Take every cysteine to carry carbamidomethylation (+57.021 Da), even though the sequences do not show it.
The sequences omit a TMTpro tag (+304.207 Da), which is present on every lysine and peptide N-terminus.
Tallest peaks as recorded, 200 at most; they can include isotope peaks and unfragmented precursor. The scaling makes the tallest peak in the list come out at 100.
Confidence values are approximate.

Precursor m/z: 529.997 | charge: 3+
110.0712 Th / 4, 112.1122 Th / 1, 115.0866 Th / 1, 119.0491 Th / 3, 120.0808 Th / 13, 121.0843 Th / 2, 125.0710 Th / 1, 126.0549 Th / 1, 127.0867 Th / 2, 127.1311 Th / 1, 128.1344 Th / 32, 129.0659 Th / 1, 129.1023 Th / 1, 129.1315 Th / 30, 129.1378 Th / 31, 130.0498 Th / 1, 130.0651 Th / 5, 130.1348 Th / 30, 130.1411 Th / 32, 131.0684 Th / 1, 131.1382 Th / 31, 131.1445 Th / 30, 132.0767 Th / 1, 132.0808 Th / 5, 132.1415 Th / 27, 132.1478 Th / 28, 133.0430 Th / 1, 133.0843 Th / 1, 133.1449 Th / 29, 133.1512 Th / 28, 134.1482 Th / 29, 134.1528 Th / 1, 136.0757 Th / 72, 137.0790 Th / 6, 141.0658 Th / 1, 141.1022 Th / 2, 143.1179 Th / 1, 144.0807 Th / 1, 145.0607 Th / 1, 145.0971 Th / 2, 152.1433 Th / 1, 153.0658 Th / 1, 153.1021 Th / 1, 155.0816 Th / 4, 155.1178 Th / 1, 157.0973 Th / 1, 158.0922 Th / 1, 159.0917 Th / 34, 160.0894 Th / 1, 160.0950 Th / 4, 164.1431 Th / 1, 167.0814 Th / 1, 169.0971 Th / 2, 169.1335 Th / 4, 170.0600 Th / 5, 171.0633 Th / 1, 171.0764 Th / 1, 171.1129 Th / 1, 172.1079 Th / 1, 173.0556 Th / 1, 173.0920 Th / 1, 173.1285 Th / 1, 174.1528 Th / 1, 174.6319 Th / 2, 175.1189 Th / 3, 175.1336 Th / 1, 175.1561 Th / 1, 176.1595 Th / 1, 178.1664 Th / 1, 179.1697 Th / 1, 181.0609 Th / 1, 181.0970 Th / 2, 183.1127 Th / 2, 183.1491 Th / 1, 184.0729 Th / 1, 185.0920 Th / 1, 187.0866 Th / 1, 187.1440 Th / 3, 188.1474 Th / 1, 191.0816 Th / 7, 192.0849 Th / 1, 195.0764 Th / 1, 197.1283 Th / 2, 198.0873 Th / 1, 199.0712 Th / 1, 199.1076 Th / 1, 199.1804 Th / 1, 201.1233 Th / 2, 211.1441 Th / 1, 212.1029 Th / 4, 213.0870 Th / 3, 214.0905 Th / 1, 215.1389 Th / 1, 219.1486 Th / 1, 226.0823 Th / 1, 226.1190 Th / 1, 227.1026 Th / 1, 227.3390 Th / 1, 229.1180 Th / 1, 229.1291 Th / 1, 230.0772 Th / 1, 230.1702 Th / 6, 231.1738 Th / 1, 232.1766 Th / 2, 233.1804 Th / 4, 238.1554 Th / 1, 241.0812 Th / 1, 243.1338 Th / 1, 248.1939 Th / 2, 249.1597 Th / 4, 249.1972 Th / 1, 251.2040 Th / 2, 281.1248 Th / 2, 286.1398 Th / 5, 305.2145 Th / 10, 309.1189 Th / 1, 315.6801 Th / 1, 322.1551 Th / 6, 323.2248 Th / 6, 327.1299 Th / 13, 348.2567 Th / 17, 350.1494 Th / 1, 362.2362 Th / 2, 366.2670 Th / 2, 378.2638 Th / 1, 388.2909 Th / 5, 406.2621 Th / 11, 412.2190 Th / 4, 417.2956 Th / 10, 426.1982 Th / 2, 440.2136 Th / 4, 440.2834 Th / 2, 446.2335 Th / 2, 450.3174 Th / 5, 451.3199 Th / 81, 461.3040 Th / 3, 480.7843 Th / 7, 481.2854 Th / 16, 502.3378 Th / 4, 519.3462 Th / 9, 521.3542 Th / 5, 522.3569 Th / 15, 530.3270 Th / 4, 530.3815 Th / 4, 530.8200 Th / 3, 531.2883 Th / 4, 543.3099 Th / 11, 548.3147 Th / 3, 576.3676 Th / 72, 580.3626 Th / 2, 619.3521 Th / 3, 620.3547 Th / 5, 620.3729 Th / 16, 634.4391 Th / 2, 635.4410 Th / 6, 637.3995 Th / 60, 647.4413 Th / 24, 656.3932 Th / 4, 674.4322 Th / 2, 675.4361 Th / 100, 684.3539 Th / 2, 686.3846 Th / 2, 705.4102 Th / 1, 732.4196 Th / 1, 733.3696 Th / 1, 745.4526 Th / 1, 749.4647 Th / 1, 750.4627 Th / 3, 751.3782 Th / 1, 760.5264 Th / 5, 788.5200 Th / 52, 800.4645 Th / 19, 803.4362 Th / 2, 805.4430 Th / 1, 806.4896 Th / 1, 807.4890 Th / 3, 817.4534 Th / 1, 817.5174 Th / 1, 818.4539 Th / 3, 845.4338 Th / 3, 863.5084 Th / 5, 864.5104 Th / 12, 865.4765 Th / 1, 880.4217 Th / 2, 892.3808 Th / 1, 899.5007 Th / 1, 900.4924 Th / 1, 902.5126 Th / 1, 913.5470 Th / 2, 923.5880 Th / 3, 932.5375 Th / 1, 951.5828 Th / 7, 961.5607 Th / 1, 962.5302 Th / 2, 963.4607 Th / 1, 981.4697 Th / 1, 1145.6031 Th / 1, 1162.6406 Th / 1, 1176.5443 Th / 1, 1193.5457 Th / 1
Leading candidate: TLGVLYWK
ID confidence: 99%
Alternative assignments: -
Modifications: only the fixed ones
Chemical formula: C65[13C]14H124N12[15N]4O17
Matched intensity: 71%
Bonds covered: 7 of 7
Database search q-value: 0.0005
From protein: Acireductone dioxygenase (Adi1, Q562C9)
Location: 33-40
Taxon: Rattus norvegicus
Observed mass: 1586.969 Da
Interpreted peaks: tag reporter (127.1311), tag reporter (128.1344), internal GV-CO (129.1023), tag reporter (129.1315), tag reporter (129.1378), tag reporter (130.1348), tag reporter (130.1411), tag reporter (131.1382), tag reporter (131.1445), tag reporter (132.1415), tag reporter (132.1478), tag reporter (133.1449), tag reporter (133.1512), tag reporter (134.1482), tag reporter (134.1528), imm(Y) (136.0757), imm(Y)+i (137.0790), internal LG-CO (143.1179), internal GV (157.0973), imm(W) (159.0917), imm(W)+i (160.0950), internal LG (171.1129), tag ion (305.2145), internal YW-CO (322.1551), internal YW (350.1494), a1 (378.2638), b1 (406.2621), y1 (451.3199), b2 (519.3462), b3 (576.3676), y2-NH3 (620.3729), y2 (637.3995), a4 (647.4413), b4 (675.4361), a5 (760.5264), b5 (788.5200), y3 (800.4645), y4 (913.5470), a6 (923.5880), b6 (951.5828)

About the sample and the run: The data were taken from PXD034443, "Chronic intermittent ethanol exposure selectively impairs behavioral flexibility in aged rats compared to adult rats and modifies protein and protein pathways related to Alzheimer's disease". organism=Rattus norvegicus. Sample conditions: material: hippocampus; time: aged (70 weeks old at start); tmt mix: ethanol gavage and water gavage rats; fraction: 1. Proteins were subjected to digestion with trypsin. The data come from Q Exactive HF.